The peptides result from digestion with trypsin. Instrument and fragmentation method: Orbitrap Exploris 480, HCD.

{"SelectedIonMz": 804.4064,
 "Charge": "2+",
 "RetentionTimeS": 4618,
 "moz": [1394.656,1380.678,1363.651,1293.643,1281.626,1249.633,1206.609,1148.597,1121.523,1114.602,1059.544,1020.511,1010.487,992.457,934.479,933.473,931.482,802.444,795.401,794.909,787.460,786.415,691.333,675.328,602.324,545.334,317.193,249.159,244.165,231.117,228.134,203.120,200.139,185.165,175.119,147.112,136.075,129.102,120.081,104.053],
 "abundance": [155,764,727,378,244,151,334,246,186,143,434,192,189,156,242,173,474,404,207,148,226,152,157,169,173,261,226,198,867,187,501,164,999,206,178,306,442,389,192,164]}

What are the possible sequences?
* NISSFQESLDAVAAR (0.99)

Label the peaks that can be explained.
imm. F	120.081
y1	175.119
a2	200.139
b2	228.134
y3	317.193
y6	602.324
parent-H2O^2	795.401
y8	802.444
y9	931.482
y10	1059.544
y11	1206.609
y12	1293.643
y13-NH3	1363.651
y13	1380.678

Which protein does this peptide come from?
Tetratricopeptide repeat protein (DWW10_16480, A0A412Y1L1, Bacteroides intestinalis), residues 13 to 27; it is shared, with other genes numbering 5.

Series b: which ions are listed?
b2.

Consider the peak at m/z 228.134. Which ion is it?
The ion at m/z 228.134 is b2, corresponding to the first 2 residues (NI), charge 1+.

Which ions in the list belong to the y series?
y1, y3, y6, y8, y9, y10, y11, y12 and y13.